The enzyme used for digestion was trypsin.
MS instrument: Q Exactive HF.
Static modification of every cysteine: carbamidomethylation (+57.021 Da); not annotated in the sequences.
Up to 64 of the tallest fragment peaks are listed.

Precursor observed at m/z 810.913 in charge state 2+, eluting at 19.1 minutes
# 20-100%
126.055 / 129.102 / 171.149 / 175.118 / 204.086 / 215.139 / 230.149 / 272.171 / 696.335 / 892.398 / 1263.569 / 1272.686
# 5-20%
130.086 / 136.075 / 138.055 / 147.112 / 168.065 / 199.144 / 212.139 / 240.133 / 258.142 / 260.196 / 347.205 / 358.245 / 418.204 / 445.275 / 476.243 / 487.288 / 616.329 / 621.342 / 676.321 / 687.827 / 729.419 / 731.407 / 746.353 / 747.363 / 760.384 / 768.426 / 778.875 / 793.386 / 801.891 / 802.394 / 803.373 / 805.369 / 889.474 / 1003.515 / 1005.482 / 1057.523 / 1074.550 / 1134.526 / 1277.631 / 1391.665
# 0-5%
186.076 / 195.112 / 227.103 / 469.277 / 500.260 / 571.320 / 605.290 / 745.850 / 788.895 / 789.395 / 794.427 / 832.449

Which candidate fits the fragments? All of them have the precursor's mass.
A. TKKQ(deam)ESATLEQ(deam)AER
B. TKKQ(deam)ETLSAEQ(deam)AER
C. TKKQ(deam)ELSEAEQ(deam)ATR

The answer is C. b and y ions matched in the spectrum: 11 for A, 11 for B and 18 for C.

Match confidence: 99%
Assigned peaks: 175.118 (y1) | 347.205 (y3) | 476.243 (y4) | 605.290 (y5) | 676.321 (y6) | 805.369 (y7) | 892.398 (y8) | 1005.482 (y9) | 1134.526 (y10) | 1263.569 (y11) | 1391.665 (y12) | 696.335 (y12²⁺) | 760.384 (y13²⁺) | 230.149 (b2) | 358.245 (b3) | 487.288 (b4) | 616.329 (b5) | 729.419 (b6) | 687.827 (y12-NH3²⁺) | 212.139 (b2-H2O) | 469.277 (b4-H2O) | 802.394 (parent-NH3²⁺)